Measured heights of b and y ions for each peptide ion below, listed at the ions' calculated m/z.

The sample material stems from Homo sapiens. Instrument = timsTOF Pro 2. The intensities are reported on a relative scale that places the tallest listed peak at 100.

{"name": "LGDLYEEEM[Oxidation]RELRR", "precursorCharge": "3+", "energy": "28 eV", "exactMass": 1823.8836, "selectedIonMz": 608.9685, "mz": [286.140,331.220,399.224,438.745,444.304,503.267,567.788,573.347,632.309,691.330,713.841,770.383,820.372,825.893,827.896,856.407,1381.594], "abundance": [13,15,62,17,14,6,20,10,16,11,100,29,3,14,21,25,4], "annotation": ["b3","y2","b4","y6++","y3","y7++","y8++","y4","y9++","b6","y10++","y11++","b7","b13++","y12++","y13++","b11"]}

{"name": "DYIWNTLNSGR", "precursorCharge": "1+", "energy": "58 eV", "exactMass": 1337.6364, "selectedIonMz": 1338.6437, "mz": [392.182,546.299,761.390,793.352,947.469,1060.553,1223.617], "abundance": [66,84,70,38,64,100,92], "annotation": ["b3","y5","y7","b6","y8","y9","y10"]}

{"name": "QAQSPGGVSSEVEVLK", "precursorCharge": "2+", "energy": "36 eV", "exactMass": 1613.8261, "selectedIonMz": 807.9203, "mz": [260.197,328.162,415.194,488.308,569.268,587.376,626.289,716.419,725.358,803.451,890.483,899.422,989.551,1028.464,1046.573,1103.594,1200.647,1287.679,1355.644,1468.728], "abundance": [100,80,80,49,54,29,40,28,77,76,30,46,46,35,81,11,55,25,34,45], "annotation": ["y2","b3","b4","y4","b6","y5","b7","y6","b8","y7","y8","b10","y9","b11","y10","y11","y12","y13","b14","b15"]}

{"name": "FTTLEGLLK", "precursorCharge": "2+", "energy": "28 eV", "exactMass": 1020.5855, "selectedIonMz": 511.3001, "mz": [249.123,260.197,350.171,373.281,430.302,559.345,649.319,672.429,762.403,773.477,874.524,875.487], "abundance": [17,21,8,19,25,44,17,22,13,100,34,16], "annotation": ["b2","y2","b3","y3","y4","y5","b6","y6","b7","y7","y8","b8"]}

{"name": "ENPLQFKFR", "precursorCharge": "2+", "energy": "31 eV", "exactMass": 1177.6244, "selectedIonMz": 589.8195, "mz": [341.146,450.282,454.230,597.351,725.409,838.493,935.546,1004.520], "abundance": [43,75,62,79,90,100,58,15], "annotation": ["b3","y3","b4","y4","y5","y6","y7","b8"]}